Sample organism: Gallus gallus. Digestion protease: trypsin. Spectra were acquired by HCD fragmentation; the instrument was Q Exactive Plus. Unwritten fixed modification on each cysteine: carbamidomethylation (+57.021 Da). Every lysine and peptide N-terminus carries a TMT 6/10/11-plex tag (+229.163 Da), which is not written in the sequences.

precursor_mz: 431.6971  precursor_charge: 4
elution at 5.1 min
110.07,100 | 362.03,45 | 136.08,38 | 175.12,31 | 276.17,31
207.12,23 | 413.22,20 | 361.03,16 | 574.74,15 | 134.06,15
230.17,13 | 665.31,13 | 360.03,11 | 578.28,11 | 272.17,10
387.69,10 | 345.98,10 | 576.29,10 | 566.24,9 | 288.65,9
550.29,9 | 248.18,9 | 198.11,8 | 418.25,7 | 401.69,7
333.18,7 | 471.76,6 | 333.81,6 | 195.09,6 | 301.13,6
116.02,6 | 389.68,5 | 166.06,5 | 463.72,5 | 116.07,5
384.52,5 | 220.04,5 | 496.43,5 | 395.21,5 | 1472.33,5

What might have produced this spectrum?
TSCSHGSSDYHTR
Match confidence: 0.99

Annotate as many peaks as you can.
{"110.07": "imm. H", "136.08": "imm. Y", "175.12": "y1+", "195.09": "HG internal", "198.11": "y3-H2O++", "207.12": "y3++", "230.17": "cleaved tag", "276.17": "y2+", "288.65": "y4++", "301.13": "YH internal", "389.68": "y6++", "395.21": "y3-H2O+", "401.69": "b5++", "413.22": "y3+", "418.25": "b2+", "550.29": "a3+", "574.74": "b9++", "576.29": "y4+", "578.28": "b3+", "665.31": "b4+"}

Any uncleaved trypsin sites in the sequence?
Count: 0.

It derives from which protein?
RBR-type E3 ubiquitin transferase (RNF19A, A0A8V0YCS7), residues 722 to 734.

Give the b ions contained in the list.
b2, b3, b4, b5 and b9.

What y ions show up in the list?
y1, y2, y3, y4 and y6.